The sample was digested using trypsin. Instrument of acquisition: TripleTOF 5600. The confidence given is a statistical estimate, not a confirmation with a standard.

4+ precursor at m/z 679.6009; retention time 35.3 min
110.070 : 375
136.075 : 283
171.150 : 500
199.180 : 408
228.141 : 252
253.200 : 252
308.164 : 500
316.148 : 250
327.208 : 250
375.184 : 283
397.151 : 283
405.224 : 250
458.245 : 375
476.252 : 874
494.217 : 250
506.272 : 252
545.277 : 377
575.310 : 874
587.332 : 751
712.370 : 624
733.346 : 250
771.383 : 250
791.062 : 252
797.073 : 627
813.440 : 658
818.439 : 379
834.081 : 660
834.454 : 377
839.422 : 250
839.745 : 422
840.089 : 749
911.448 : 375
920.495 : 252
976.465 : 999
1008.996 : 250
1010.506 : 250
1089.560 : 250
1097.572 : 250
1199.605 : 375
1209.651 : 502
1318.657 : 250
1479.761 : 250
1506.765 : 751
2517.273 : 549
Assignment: VVQM[+15.9949]LLGHSDLSTTQIYTHVATER (fairly confident, 90%)
Mods: oxidation on M4; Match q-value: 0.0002; Protein: Tyrosine recombinase XerD (xerD, Q8X574); Protein positions: 263-286; Taxon: Escherichia coli; Neutral mass: 2714.374 Da
Marked peaks: y4 (476.252), y5 (575.310), y6 (712.370), y7 (813.440), y9 (1089.560), y11 (1318.657), y13 (1506.765), y16++ (911.448), y21+++ (797.073), y22 (2517.273), y22+++ (839.745), b3 (327.208), b5 (587.332), b11 (1209.651), y4-H2O (458.245), y10-H2O (1199.605), a2 (171.150), GHSD internal (397.151), H immonium (110.070), Y immonium (136.075)